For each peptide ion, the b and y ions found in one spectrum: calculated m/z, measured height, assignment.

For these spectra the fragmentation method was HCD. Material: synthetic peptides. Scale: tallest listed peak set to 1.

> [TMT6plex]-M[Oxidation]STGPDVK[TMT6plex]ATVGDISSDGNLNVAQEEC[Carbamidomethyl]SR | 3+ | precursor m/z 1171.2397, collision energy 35
* 175.119[0.17] <y1>
* 262.151[0.07] <y2>
* 377.206[0.17] <b1>
* 422.182[0.24] <y3>
* 464.238[0.07] <b2>
* 551.224[0.26] <y4>
* 565.285[0.04] <b3>
* 622.307[0.04] <b4>
* 645.860[0.20] <b8++>
* 680.267[0.20] <y5>
* 681.379[0.09] <b9++>
* 731.902[0.13] <b10++>
* 781.437[0.11] <b11++>
* 808.325[0.22] <y6>
* 809.947[0.04] <b12++>
* 834.386[0.28] <b6>
* 867.461[0.50] <b13++>
* 879.362[0.54] <y7>
* 924.003[0.11] <b14++>
* 933.455[0.04] <b7>
* 967.519[0.04] <b15++>
* 978.431[0.24] <y8>
* 1068.548[0.20] <b17++>
* 1092.474[0.37] <y9>
* 1154.081[0.09] <b19++>
* 1205.558[0.15] <y10>
* 1290.132[0.07] <y22++>
* 1317.178[0.04] <b22++>
* 1319.601[0.07] <y11>
* 1339.666[0.41] <y23++>
* 1376.622[1.00] <y12>
* 1445.706[0.07] <y25++>
* 1474.217[0.09] <y26++>
* 1491.649[0.09] <y13>
* 1578.681[0.07] <y14>
* 1665.713[0.20] <y15>
* 1778.797[0.17] <y16>
* 1950.846[0.09] <y18>

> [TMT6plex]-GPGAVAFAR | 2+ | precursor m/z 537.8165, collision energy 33
* 175.119[1.00] <y1>
* 246.156[0.07] <y2>
* 287.192[0.47] <b1>
* 384.244[0.02] <b2>
* 393.224[0.05] <y3>
* 394.724[0.07] <y8++>
* 441.266[0.06] <b3>
* 464.262[0.08] <y4>
* 512.303[0.41] <b4>
* 563.330[0.06] <y5>
* 611.371[0.52] <b5>
* 634.367[0.06] <y6>
* 682.409[0.92] <b6>
* 691.389[0.05] <y7>
* 788.441[0.42] <y8>
* 829.477[0.45] <b7>
* 900.514[0.30] <b8>

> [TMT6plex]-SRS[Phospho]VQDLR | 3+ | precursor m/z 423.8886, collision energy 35
* 175.119[0.26] <y1>
* 237.155[0.14] <b2++>
* 288.203[1.00] <y2>
* 317.202[0.01] <b1>
* 320.654[0.09] <b3++>
* 403.230[0.08] <y3>
* 434.218[0.09] <b5++>
* 491.731[0.23] <b6++>
* 531.289[0.11] <y4>
* 630.357[0.05] <y5>

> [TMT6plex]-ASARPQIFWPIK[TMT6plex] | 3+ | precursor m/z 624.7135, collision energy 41
* 293.710[0.07] <y3++>
* 301.207[0.07] <b1>
* 308.192[0.06] <b4++>
* 356.719[0.05] <b5++>
* 376.276[0.67] <y1>
* 388.239[0.09] <b2>
* 420.748[0.10] <b6++>
* 459.276[0.10] <b3>
* 477.290[0.10] <b7++>
* 489.360[0.19] <y2>
* 550.824[0.22] <b8++>
* 586.413[1.00] <y3>
* 615.378[0.10] <b4>
* 643.864[0.22] <b9++>
* 692.390[0.15] <b10++>
* 712.430[0.03] <b5>
* 748.932[0.05] <b11++>
* 772.492[0.23] <y4>
* 786.467[0.04] <y11++>
* 840.489[0.04] <b6>
* 919.560[0.10] <y5>
* 953.573[0.04] <b7>
* 1032.644[0.03] <y6>
* 1100.641[0.16] <b8>
* 1257.756[0.07] <y8>
* 1286.721[0.10] <b9>

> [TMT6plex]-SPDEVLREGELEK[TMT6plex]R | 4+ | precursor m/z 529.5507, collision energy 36
* 175.119[0.17] <y1>
* 266.692[0.66] <y2++>
* 317.202[0.11] <b1>
* 331.213[0.01] <y3++>
* 387.755[0.32] <y4++>
* 453.603[0.01] <y9+++>
* 480.787[0.16] <y6++>
* 486.626[0.30] <y10+++>
* 513.793[0.05] <b7++>
* 529.282[0.91] <b3>
* 529.640[1.00] <y11+++>
* 545.309[0.19] <y7++>
* 578.314[0.02] <b8++>
* 600.334[0.21] <y13+++>
* 606.825[0.05] <b9++>
* 623.359[0.02] <y8++>
* 647.695[0.26] <b13+++>
* 658.325[0.34] <b4>
* 671.346[0.48] <b10++>
* 727.888[0.08] <b11++>
* 757.393[0.12] <b5>
* 792.409[0.31] <b12++>
* 870.477[0.03] <b6>
* 899.997[0.02] <y13++>

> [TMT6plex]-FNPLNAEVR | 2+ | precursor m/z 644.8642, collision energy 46
* 175.119[0.77] <y1>
* 274.187[0.59] <y2>
* 351.201[0.04] <y6++>
* 377.239[0.31] <b1>
* 474.267[0.07] <y4>
* 491.282[1.00] <b2>
* 588.334[0.13] <b3>
* 701.418[0.16] <b4>
* 798.447[0.13] <y7>
* 815.461[0.15] <b5>
* 886.498[0.04] <b6>
* 912.490[0.05] <y8>